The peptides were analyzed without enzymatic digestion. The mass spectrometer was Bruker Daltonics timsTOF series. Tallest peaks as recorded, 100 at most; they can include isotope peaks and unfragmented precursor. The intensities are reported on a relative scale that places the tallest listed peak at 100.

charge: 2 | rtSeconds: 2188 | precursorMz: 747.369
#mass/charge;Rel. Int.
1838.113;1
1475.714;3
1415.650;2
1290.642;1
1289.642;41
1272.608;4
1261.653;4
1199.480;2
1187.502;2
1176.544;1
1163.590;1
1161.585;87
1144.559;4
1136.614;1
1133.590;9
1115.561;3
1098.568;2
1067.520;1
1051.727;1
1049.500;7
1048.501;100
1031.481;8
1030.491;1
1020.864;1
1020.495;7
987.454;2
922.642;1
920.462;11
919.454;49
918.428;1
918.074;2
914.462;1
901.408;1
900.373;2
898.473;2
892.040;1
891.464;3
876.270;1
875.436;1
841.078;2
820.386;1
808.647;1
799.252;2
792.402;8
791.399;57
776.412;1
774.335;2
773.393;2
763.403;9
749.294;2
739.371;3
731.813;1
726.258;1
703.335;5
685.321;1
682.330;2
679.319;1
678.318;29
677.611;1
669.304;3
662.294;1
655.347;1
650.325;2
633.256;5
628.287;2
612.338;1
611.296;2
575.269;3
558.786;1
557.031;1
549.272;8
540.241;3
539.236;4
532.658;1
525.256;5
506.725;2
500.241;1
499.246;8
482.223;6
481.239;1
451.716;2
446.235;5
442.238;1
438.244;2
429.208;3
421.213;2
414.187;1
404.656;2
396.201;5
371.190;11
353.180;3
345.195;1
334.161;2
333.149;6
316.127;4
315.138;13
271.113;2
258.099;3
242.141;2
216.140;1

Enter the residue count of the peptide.
Number of residues: 11.

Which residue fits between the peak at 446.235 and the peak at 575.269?
The separation is 129.034, consistent with glutamate (E) at residue mass 129.043.

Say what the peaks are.
- 333.149: y2
- 446.235: y3
- 575.269: y4
- 703.335: y5
- 421.213: b3
- 549.272: b4
- 678.318: b5
- 791.399: b6
- 396.201: b6^2
- 919.454: b7
- 1048.501: b8
- 1161.585: b9
- 1289.642: b10
- 315.138: y2-H2O
- 316.127: y2-NH3
- 429.208: y3-NH3
- 685.321: y5-H2O
- 773.393: b6-H2O
- 451.716: b7-NH3^2
- 1030.491: b8-H2O
- 1031.481: b8-NH3
- 1144.559: b9-NH3
- 1272.608: b10-NH3
- 650.325: a5
- 763.403: a6
- 891.464: a7
- 1020.495: a8
- 1133.590: a9
- 1261.653: a10
- 353.180: internal-QEI-H2O
- 371.190: internal-QEI
- 499.246: internal-QEIQ
- 500.241: internal-QEIQ 13C
- 679.319: b5 13C
- 792.402: b6 13C
- 920.462: b7 13C
- 1049.500: b8 13C
- 1290.642: b10 13C

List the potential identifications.
RTYQEIQELQW (prob. 99%)

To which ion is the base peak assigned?
mz=1048.501; ion=b8; description=the first 8 residues (RTYQEIQE), charge 1+

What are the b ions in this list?
b3, b4, b5, b6, b7, b8, b9 and b10.

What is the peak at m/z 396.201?
At m/z 396.201: b6^2, corresponding to the first 6 residues (RTYQEI), charge 2+.

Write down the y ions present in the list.
y2, y3, y4 and y5.